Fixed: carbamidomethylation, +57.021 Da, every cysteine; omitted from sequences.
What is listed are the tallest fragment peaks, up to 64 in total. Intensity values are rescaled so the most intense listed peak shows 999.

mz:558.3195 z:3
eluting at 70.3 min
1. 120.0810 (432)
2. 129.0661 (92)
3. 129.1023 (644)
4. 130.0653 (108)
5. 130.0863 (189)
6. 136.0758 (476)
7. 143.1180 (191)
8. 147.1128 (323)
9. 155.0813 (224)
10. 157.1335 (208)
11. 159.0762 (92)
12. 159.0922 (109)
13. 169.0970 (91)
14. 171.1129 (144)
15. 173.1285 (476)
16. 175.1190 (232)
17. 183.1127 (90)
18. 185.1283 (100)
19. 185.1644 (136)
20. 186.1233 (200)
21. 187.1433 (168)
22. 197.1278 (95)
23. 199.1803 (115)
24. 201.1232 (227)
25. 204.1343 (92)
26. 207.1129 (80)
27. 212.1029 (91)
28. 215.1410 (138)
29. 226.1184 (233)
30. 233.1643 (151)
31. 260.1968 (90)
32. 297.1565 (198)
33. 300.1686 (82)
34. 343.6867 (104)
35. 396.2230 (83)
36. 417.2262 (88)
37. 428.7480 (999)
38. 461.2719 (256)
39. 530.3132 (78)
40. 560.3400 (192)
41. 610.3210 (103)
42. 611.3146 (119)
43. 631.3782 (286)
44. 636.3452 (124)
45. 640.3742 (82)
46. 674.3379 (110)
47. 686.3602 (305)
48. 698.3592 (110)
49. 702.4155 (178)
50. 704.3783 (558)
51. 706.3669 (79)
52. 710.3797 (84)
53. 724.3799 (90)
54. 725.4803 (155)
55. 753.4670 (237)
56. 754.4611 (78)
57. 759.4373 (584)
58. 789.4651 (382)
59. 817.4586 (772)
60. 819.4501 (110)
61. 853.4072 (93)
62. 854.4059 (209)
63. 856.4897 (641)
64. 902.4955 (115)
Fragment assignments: 147.11 [y_1 +K], 461.27 [y_4 +SQV], 560.34 [y_5 +V], 631.38 [y_6 +A], 702.42 [y_7 +A], 759.44 [y_8 +G], 856.49 [y_9 +P], 428.75 [y_9²⁺], 417.23 [b_3 +RIM[+15.9949]], 530.31 [b_4 +L], 704.38 [b_6 +SS], 817.46 [b_7 +L], 129.10 [y_1-H2O], 130.09 [y_1-NH3], 300.17 [b_5-H2O²⁺], 640.37 [b_6-CH4SO], 686.36 [b_6-H2O], 343.69 [b_6-H2O²⁺], 753.47 [b_7-CH4SO], 789.47 [a_7], 129.07 [internal GA], 143.12 [internal AV-CO], 155.08 [internal PG], 171.11 [internal AV], 173.13 [internal LS-CO], 183.11 [internal LS-H2O], 201.12 [internal LS], 226.12 [internal PGA], 297.16 [internal PGAA], 396.22 [internal PGAAV]
Proposed peptides: {"RIM[+15.9949]LSSLPGAAVSQVK": "99%"}
PTMs: oxidation on M3; Theoretical neutral mass: 1671.9342 Da; Precursor error: +1.5 ppm; Precursor neutral mass: 1671.937 Da; Order not fixed by the main ion series: R1-M3, S13-V15

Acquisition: Cleavage enzyme: trypsin.